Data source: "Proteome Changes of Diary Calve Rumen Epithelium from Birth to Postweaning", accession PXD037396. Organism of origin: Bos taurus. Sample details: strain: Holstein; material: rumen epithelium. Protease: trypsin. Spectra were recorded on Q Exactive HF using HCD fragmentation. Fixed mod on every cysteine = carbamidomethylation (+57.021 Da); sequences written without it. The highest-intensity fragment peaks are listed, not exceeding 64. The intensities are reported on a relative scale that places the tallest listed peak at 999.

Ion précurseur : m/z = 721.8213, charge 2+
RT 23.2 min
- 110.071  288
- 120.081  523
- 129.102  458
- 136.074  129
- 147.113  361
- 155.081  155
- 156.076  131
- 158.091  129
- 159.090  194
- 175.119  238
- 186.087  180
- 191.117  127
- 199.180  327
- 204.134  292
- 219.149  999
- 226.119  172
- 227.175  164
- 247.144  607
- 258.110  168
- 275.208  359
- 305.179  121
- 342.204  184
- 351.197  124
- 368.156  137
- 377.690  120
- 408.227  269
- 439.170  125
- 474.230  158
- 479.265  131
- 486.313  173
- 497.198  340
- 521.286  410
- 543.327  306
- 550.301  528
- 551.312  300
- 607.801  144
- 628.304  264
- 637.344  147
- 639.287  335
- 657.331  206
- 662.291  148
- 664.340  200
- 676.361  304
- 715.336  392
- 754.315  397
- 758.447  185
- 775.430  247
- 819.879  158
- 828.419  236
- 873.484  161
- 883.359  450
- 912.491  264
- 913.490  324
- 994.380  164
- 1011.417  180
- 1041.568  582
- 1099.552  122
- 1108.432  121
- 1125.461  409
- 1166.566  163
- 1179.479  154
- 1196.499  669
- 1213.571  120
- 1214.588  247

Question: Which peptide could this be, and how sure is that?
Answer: VFANQEDCAGFGK
Conf.: 0.99

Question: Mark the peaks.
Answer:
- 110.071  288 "?"
- 120.081  523 "F immonium"
- 129.102  458 "y1-H2O"
- 136.074  129 "?"
- 147.113  361 "y1"
- 155.081  155 "?"
- 156.076  131 "?"
- 158.091  129 "?"
- 159.090  194 "?"
- 175.119  238 "?"
- 186.087  180 "?"
- 191.117  127 "?"
- 199.180  327 "?"
- 204.134  292 "y2"
- 219.149  999 "a2"
- 226.119  172 "?"
- 227.175  164 "?"
- 247.144  607 "b2"
- 258.110  168 "?"
- 275.208  359 "?"
- 305.179  121 "?"
- 342.204  184 "?"
- 351.197  124 "y3"
- 368.156  137 "?"
- 377.690  120 "?"
- 408.227  269 "y4"
- 439.170  125 "?"
- 474.230  158 "?"
- 479.265  131 "y5"
- 486.313  173 "?"
- 497.198  340 "?"
- 521.286  410 "?"
- 543.327  306 "?"
- 550.301  528 "?"
- 551.312  300 "?"
- 607.801  144 "?"
- 628.304  264 "?"
- 637.344  147 "?"
- 639.287  335 "y6"
- 657.331  206 "?"
- 662.291  148 "?"
- 664.340  200 "?"
- 676.361  304 "?"
- 715.336  392 "?"
- 754.315  397 "y7"
- 758.447  185 "?"
- 775.430  247 "?"
- 819.879  158 "?"
- 828.419  236 "?"
- 873.484  161 "?"
- 883.359  450 "y8"
- 912.491  264 "?"
- 913.490  324 "?"
- 994.380  164 "y9-NH3"
- 1011.417  180 "y9"
- 1041.568  582 "?"
- 1099.552  122 "?"
- 1108.432  121 "y10-NH3"
- 1125.461  409 "y10"
- 1166.566  163 "?"
- 1179.479  154 "y11-NH3"
- 1196.499  669 "y11"
- 1213.571  120 "?"
- 1214.588  247 "?"

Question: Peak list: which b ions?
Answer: b2.

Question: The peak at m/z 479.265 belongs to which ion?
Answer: The m/z 479.265 peak is y5, meaning the last 5 residues (AGFGK), charge 1+.

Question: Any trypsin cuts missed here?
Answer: None.